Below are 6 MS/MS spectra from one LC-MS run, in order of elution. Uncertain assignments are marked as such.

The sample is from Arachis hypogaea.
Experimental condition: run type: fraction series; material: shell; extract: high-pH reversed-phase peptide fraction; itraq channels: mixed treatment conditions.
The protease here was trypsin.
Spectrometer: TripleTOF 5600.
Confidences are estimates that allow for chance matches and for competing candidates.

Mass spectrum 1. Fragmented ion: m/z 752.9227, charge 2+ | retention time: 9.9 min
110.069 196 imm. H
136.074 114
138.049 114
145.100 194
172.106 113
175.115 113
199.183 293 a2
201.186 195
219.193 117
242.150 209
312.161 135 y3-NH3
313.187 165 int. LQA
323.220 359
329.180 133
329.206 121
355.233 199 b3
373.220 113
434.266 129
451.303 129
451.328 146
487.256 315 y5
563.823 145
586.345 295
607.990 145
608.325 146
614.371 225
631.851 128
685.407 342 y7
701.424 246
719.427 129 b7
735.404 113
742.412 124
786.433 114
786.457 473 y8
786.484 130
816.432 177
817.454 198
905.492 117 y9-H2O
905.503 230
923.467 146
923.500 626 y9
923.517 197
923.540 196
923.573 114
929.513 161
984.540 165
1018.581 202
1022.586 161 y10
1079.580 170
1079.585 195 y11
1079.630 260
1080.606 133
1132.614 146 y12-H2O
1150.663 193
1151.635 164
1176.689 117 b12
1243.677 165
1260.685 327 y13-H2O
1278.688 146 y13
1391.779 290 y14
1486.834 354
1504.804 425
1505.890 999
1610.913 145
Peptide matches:
  ILQAGVHTVVGTPGR	0.99
Modified residues: none
Bond coverage: 10 of 14

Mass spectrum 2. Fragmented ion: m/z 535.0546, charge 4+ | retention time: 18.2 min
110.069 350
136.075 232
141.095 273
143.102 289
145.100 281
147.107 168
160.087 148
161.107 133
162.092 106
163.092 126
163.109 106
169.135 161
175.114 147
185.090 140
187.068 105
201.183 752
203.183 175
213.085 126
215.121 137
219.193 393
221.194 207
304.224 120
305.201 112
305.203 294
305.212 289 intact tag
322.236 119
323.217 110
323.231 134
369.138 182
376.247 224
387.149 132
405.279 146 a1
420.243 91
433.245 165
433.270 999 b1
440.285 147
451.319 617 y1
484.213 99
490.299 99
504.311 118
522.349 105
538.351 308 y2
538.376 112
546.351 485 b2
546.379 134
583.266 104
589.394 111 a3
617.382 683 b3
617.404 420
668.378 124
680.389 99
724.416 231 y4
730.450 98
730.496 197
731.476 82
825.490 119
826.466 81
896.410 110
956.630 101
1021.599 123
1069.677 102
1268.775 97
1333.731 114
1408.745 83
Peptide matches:
  (+304.21)-QLALPEGSIVTGESK(+304.21)	0.75
  another sequence or form	0.25

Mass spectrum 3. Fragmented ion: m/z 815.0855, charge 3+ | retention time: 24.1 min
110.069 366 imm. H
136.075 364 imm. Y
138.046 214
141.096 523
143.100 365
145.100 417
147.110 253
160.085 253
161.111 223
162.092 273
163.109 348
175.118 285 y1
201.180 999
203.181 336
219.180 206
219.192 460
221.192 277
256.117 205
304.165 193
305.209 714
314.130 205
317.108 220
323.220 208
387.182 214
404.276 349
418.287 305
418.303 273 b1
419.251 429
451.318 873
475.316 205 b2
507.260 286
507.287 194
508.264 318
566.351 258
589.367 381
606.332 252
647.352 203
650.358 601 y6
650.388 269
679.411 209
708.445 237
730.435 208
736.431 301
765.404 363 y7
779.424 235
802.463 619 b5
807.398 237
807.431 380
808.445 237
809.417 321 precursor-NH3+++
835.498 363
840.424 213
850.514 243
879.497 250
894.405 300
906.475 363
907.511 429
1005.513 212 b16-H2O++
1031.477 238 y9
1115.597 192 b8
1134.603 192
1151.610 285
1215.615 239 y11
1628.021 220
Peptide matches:
  (+304.21)-IGPTEPSELAIHEN(+0.98)AYGLAR	0.85
  another sequence or form	0.15
Modified residues: an iTRAQ 8-plex tag on the N-terminus and deamidation on N14
Bond coverage: 9 of 19

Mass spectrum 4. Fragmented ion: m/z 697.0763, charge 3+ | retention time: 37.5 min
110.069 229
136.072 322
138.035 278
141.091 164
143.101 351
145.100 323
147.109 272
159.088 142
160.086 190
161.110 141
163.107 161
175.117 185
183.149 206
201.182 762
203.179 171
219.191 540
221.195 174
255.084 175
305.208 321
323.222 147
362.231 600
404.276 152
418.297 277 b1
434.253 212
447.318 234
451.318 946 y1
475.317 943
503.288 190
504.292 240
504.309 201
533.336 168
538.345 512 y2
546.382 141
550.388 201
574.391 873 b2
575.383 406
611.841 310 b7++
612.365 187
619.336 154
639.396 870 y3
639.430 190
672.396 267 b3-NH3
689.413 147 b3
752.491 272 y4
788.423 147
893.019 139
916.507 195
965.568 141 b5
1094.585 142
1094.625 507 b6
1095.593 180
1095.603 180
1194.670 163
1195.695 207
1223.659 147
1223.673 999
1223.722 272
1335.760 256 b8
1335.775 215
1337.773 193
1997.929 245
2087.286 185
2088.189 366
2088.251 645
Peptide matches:
  (+304.21)-IRDLYEQIITSK(+304.21) with an M+2 precursor	0.99
Modified residues: an iTRAQ 8-plex tag on the N-terminus and an iTRAQ 8-plex tag on K12
Bond coverage: 10 of 11
Protein: Phosphoribulokinase (Ahy_Scaffold1g107368, A0A444WVJ5)

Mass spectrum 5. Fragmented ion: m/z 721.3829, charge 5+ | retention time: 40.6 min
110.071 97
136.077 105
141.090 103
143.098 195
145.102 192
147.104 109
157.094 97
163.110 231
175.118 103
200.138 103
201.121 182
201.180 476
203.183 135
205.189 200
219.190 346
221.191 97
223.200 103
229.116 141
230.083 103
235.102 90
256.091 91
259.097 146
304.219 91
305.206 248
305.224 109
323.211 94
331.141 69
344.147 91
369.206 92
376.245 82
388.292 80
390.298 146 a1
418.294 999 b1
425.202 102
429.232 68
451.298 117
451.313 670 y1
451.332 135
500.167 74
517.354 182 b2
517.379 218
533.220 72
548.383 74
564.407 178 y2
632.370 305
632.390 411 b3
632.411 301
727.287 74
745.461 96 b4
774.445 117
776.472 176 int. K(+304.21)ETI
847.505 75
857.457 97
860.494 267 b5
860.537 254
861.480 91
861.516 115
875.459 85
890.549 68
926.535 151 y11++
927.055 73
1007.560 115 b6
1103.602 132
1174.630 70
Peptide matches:
  (+304.21)-LVDLDFN(+0.98)GTEDNLPDK(+304.21)ETIDANLK(+304.21)	0.55
  (+304.21)-LVDLDFNGTEDNLPDK(+304.21)ETIDANLK(+304.21) with an M+1 precursor	0.25
  (+304.21)-LVDLDFNGTEDN(+0.98)LPDK(+304.21)ETIDANLK(+304.21)	0.10
Deamidation and a 13C precursor both add about 1 Da.
Protein: Tyrosinase copper-binding domain-containing protein (Ahy_B10g101017, A0A444WYG1)

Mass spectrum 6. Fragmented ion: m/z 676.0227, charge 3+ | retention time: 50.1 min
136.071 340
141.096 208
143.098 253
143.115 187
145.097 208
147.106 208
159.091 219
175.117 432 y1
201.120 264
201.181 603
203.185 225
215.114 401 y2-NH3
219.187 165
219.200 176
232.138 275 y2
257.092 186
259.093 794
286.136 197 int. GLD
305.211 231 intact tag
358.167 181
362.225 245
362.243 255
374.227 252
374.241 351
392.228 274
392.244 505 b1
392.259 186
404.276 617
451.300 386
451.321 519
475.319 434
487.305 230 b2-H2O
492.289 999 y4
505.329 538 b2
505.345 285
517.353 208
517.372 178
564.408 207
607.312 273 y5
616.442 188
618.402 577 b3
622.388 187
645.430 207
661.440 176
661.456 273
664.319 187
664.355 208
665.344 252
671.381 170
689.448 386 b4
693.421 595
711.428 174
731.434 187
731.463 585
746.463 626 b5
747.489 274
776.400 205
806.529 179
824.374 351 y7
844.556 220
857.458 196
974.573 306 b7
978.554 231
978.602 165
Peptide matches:
  (+304.21)-SILAGLDLNC(+57.02)GN(+0.98)FLGR with an M+1 precursor	0.60
  (+304.21)-SILAGLDLN(+0.98)C(+57.02)GN(+0.98)FLGR	0.30
Deamidation and a 13C precursor both add about 1 Da.